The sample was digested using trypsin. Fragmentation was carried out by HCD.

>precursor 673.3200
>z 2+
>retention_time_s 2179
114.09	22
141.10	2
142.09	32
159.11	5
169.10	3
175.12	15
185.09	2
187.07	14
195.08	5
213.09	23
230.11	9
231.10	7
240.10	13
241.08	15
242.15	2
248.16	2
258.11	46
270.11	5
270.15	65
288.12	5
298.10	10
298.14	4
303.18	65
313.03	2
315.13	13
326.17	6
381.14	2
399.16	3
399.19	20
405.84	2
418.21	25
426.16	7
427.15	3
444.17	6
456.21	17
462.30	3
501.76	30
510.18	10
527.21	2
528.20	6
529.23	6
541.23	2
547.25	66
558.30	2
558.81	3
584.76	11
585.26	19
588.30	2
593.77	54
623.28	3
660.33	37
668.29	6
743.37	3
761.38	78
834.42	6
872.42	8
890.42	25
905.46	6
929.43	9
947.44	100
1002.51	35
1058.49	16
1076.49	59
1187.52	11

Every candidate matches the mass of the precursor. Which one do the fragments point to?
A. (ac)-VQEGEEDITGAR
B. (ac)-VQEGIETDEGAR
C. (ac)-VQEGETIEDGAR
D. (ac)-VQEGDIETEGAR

Candidate C. The matched b and y ions number 11 for A, 10 for B, 13 for C and 9 for D.

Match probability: 0.90
Ions assigned:
m/z 114.09: a1
m/z 142.09: b1
m/z 175.12: y1
m/z 187.07: internal-EG
m/z 213.09: internal-ET-H2O
m/z 230.11: internal-QE-CO
m/z 231.10: internal-ET
m/z 240.10: internal-QE-H2O
m/z 242.15: a2
m/z 258.11: internal-QE
m/z 270.15: b2
m/z 288.12: internal-GET
m/z 303.18: y3
m/z 315.13: internal-QEG
m/z 399.19: b3
m/z 418.21: y4
m/z 444.17: internal-QEGE
m/z 456.21: b4
m/z 529.23: y5-H2O
m/z 547.25: y5
m/z 593.77: y11-H2O 2+
m/z 660.33: y6
m/z 668.29: b6-H2O
m/z 743.37: y7-H2O
m/z 761.38: y7
m/z 872.42: y8-H2O
m/z 890.42: y8
m/z 929.43: y9-H2O
m/z 947.44: y9
m/z 1058.49: y10-H2O
m/z 1076.49: y10
m/z 1187.52: y11-NH3